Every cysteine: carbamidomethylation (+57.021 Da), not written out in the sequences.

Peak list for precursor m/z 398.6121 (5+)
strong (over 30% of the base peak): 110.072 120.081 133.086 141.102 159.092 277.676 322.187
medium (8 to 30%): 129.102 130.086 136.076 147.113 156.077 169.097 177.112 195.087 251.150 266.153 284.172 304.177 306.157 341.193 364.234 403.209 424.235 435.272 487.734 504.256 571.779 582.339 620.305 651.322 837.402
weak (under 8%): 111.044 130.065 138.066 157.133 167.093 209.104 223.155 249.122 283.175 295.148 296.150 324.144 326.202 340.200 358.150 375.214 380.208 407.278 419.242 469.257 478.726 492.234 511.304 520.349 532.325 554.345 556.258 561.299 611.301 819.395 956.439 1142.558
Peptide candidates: {"ALHLFPAPPAHWFYGHK": 0.99}
Formula: C100H133N25O19
Theoretical neutral mass: 1988.0210 Da
Backbone bonds with an ion: 13 of 16
Taxon: Homo sapiens
Precursor neutral mass: 1988.024 Da
What each peak is: 110.072: imm. H | 120.081: imm. F | 322.187: b(3) | 141.102: PA-CO internal | 159.092: imm. W | 582.339: b(5) | 435.272: b(4) | 251.150: LH internal | 136.076: imm. Y | 306.157: PAH internal | 403.209: PPAH internal | 129.102: y(1)-H2O | 169.097: PA internal | 651.322: y(5) | 837.402: y(6) | 504.256: y(4) | 571.779: y(9)^2+ | 147.113: y(1) | 195.087: GH internal | 130.086: y(1)-NH3 | 487.734: y(7)^2+ | 304.177: b(3)-H2O | 364.234: LHL internal | 284.172: y(2) | 341.193: y(3) | 620.305: y(10)^2+ | 554.345: a(5) | 209.104: AH internal | 223.155: LH-CO internal | 340.200: b(6)^2+ | 167.093: GH-CO internal | 511.304: LHLF internal | 324.144: HW internal | 296.150: HW-CO internal | 358.150: YGH internal | 492.234: PAHW internal | 157.133: a(2) | 1142.558: y(9) | 407.278: a(4)

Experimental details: Sample: Homo sapiens. Recorded for this sample: material: breast tumour tissue (FFPE) spiked with super-SILAC mix. Cleavage enzyme: trypsin. Fragmented using HCD.